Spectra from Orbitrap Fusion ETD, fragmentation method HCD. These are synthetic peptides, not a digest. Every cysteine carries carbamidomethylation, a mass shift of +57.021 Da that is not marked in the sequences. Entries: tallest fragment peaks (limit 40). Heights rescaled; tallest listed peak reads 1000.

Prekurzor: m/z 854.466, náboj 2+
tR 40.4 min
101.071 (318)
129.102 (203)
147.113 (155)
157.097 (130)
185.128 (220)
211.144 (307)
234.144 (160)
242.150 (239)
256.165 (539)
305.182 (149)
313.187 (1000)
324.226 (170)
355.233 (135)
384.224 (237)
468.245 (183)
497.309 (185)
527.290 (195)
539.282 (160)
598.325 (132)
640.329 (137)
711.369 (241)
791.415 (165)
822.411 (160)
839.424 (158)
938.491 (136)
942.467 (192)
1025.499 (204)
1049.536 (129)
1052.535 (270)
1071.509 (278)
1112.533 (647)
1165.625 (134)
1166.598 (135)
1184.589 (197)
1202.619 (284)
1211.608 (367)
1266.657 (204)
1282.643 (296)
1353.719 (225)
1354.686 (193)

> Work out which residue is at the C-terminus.
Lysine, K.

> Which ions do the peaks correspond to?
129.102 a2, 147.113 y1, 157.097 b2, 256.165 b3, 355.233 b4, 938.491 y9, 1052.535 y10, 1165.625 y11, 1266.657 y12

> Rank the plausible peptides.
GVVVSTINFSTNVTAAK
Confidence: 0.99
Probably mixed in: IAQLAVSWQATAYASK/2 at m/z 854.46, with 185.128 b2, 234.144 y2, 305.182 y3, 313.187 b3, 468.245 y4, 497.309 b5, 539.282 y5, 640.329 y6, 711.369 y7, 839.424 y8, 1025.499 y9, 1112.533 y10, 1211.608 y11, 1282.643 y12